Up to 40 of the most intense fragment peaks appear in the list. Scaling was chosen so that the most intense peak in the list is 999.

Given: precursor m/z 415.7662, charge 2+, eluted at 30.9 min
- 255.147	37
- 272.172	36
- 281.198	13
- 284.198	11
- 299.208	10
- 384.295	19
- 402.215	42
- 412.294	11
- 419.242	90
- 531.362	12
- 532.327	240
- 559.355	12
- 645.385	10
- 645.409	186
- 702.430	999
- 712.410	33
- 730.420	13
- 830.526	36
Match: KGLLFPR [0.85] or KGLIFPR [0.10]
Mass alone cannot separate the I and L versions.
Modified residues: none
Elemental formula: C40H67N11O8
Monoisotopic mass: 829.5174 Da
Mass error: +0.5 ppm
Matched intensity: 96%
Measured neutral mass: 829.518 Da
Specificity: one end was not made by the enzyme
Stretches of unproven order: P6-R7
Marked peaks (top candidate):
- 255.147	37 y2-NH3
- 272.172	36 y2
- 281.198	13 b3-H2O
- 284.198	11 GLL internal
- 299.208	10 b3
- 384.295	19 a4
- 402.215	42 y3-NH3
- 412.294	11 b4
- 419.242	90 y3
- 531.362	12 unknown
- 532.327	240 y4
- 559.355	12 b5
- 645.385	10 unknown
- 645.409	186 y5
- 702.430	999 y6
- 712.410	33 unknown
- 730.420	13 unknown
- 830.526	36 p

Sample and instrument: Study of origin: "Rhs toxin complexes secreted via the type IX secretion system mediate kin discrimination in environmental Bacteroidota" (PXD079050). The sample was prepared from Chryseobacterium nematophagum. The sample: material: culture supernatant (secreted proteins); genotype: wild type; time: overnight culture; extract: TCA precipitation. The proteins underwent trypsin digestion. Spectra were acquired on timsTOF HT.